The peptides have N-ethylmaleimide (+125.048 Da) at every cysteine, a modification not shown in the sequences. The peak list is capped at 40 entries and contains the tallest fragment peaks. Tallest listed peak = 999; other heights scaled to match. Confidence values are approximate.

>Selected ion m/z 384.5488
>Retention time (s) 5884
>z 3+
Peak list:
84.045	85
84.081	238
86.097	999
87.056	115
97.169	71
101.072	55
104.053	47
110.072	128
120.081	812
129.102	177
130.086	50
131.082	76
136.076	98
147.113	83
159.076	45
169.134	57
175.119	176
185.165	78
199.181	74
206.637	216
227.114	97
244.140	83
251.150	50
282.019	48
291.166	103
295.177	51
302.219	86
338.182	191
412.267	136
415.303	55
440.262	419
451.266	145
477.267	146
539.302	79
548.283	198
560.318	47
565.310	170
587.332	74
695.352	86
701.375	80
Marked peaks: [(175.119, "y1 +R"), (338.182, "y2 +Y"), (451.266, "y3 +L"), (565.310, "y4 +N"), (244.140, "b2 +SR"), (440.262, "b4 +PV"), (587.332, "b5 +F"), (701.375, "b6 +N"), (548.283, "y4-NH3"), (695.352, "y5-NH3"), (227.114, "b2-NH3"), (412.267, "a4"), (86.097, "immonium L/I"), (87.056, "immonium N"), (120.081, "immonium F"), (136.076, "immonium Y")]
Top candidate: SRPVFNLYR [near certain]
PTMs: none
Theoretical neutral mass: 1150.6247 Da
Matched intensity: 64%
Bond coverage: 6 of 8
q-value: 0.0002
Observed mass: 1150.625 Da

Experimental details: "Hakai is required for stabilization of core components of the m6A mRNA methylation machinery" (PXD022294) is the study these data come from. The analysed material came from Drosophila melanogaster. Conditions of this sample: strain: S2R+; material: cells; genotype: control knockdown (lacZ dsRNA). Digestion protease: trypsin. Acquisition details: instrument Q Exactive Plus, fragmentation HCD.